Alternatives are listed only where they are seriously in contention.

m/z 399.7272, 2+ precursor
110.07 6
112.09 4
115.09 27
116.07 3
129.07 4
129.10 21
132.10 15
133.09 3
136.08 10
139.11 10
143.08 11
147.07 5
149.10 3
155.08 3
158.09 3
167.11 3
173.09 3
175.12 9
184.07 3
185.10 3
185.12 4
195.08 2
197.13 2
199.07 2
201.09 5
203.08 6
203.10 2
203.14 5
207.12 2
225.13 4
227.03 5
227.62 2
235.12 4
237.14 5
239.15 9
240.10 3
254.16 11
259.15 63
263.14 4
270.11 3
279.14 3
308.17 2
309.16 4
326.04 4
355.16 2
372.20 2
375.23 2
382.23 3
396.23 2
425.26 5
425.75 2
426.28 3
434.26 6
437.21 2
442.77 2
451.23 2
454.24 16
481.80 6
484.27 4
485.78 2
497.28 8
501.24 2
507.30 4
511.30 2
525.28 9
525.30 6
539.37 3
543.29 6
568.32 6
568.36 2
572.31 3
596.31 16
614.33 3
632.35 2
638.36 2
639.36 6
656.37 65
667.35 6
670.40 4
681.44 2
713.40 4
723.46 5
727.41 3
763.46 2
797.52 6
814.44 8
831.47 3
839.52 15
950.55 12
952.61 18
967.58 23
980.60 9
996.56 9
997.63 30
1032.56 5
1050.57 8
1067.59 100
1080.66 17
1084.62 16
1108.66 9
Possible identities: {"AAPRAEAL": "strong, 95%"}
Mods: none | Chemical formula: C34H59N11O11 | Precursor error: +0.4 ppm | Explained intensity: 21% | Cleavages seen: 5 of 7 | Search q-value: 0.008
Identified fragments: 112.09 [imm. R-NH3], 115.09 [a2], 132.10 [y1], 143.08 [b2], 203.14 [y2], 225.13 [b5-H2O²⁺], 396.23 [b4], 568.32 [a6], 596.31 [b6], 638.36 [y6-H2O], 639.36 [a7], 656.37 [y6], 667.35 [b7], 727.41 [y7]

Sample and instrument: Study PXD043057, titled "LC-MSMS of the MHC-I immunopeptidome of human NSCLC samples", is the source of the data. Source organism: Homo sapiens. Conditions of this sample: material: lung tumor tissue; clinical group: non-small cell lung carcinoma; extract: MHC class I immunoprecipitation (W6/32), eluted peptides. Enzyme field: none; sample not digested. MS used: orbitrap.